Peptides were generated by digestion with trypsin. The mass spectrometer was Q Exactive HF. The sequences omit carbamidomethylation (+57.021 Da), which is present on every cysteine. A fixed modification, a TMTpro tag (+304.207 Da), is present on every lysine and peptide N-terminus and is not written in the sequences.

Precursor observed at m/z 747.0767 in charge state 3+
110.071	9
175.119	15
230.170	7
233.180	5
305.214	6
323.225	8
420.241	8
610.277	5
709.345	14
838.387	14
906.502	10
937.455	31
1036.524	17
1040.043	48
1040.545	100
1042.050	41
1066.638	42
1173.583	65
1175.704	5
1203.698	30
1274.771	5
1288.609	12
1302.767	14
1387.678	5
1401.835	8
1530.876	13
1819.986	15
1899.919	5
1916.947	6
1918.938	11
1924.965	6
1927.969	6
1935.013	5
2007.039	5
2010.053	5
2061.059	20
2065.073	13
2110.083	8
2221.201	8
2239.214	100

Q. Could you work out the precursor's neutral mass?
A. 2238.208 Da, from (m/z − 1.00728) × 3.

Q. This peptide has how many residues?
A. Number of residues: 13.

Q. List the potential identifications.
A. DKVDHVVEVCFQR - 99%

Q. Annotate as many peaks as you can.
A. y1 +R 175.119; y4 +CFQ 610.277; y5 +V 709.345; y6 +E 838.387; y7 +V 937.455; y8 +V 1036.524; y9 +H 1173.583; y10 +D 1288.609; y11 +V 1387.678; y12 +K 1819.986; b1 +D 420.241; b4 +KVD 1066.638; b5 +H 1203.698; b6 +V 1302.767; b7 +V 1401.835; b8 +E 1530.876; a5 1175.704; a6 1274.771; precursor 2239.214; Imm-H 110.071; intact tag 305.214

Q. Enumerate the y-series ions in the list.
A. y1, y4, y5, y6, y7, y8, y9, y10, y11 and y12.